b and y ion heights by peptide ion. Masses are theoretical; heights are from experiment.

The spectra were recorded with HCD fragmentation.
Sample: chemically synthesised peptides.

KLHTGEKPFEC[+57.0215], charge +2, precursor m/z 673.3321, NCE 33
179.048,79 [y1]
242.186,21 [b2]
308.091,30 [y2]
379.245,42 [b3]
397.730,2 [b7^2+]
446.256,3 [b8^2+]
455.159,10 [y3]
480.293,11 [b4]
519.790,9 [b9^2+]
537.314,3 [b5]
552.212,94 [y4]
552.743,100 [y9^2+]
584.311,26 [b10^2+]
609.285,8 [y10^2+]
666.357,21 [b6]
680.307,14 [y5]
794.452,24 [b7]
809.350,3 [y6]
866.371,26 [y7]
891.505,2 [b8]
967.419,37 [y8]
1038.573,8 [b9]
1104.478,17 [y9]
1167.616,6 [b10]
1217.562,6 [y10]

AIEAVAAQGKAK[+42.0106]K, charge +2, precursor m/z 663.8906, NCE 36
147.113,13 [y1]
185.128,72 [b2]
314.171,63 [b3]
317.218,19 [y2]
351.219,1 [y6^2+]
385.208,59 [b4]
386.737,4 [y7^2+]
388.255,22 [y3]
422.256,10 [y8^2+]
471.790,9 [y9^2+]
484.277,11 [b5]
507.309,9 [y10^2+]
516.350,11 [y4]
555.314,11 [b6]
571.830,14 [y11^2+]
573.372,42 [y5]
626.351,18 [b7]
628.372,2 [y12^2+]
701.430,19 [y6]
772.468,55 [y7]
843.505,100 [y8]
942.573,41 [y9]
1010.563,2 [b11]
1013.610,31 [y10]
1142.653,26 [y11]

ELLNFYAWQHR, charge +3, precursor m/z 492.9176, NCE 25
175.119,6 [y1]
243.134,9 [b2]
312.178,10 [y2]
313.662,6 [y4^2+]
349.180,15 [y5^2+]
430.712,38 [y6^2+]
440.236,14 [y3]
504.246,65 [y7^2+]
561.267,100 [y8^2+]
617.329,1 [b5]
617.809,57 [y9^2+]
626.316,23 [y4]
674.352,3 [y10^2+]
697.353,30 [y5]
860.416,17 [y6]
1007.485,3 [y7]

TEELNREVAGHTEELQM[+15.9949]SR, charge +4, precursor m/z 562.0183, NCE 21
231.098,25 [b2]
360.140,3 [b3]
372.188,1 [b6^2+]
409.186,3 [y3]
436.709,2 [b7^2+]
486.243,2 [b8^2+]
489.567,2 [b13^3+]
505.235,1 [y8^2+]
532.581,2 [b14^3+]
537.245,4 [y4]
553.602,1 [y14^3+]
570.276,1 [b15^3+]
591.616,5 [y15^3+]
612.962,1 [b16^3+]
618.802,2 [b11^2+]
629.311,12 [y16^3+]
637.793,7 [y11^2+]
672.325,100 [y17^3+]
687.328,3 [y12^2+]
715.339,14 [y18^3+]
751.849,3 [y13^2+]
779.372,1 [y6]
798.368,5 [b14^2+]
854.910,2 [b15^2+]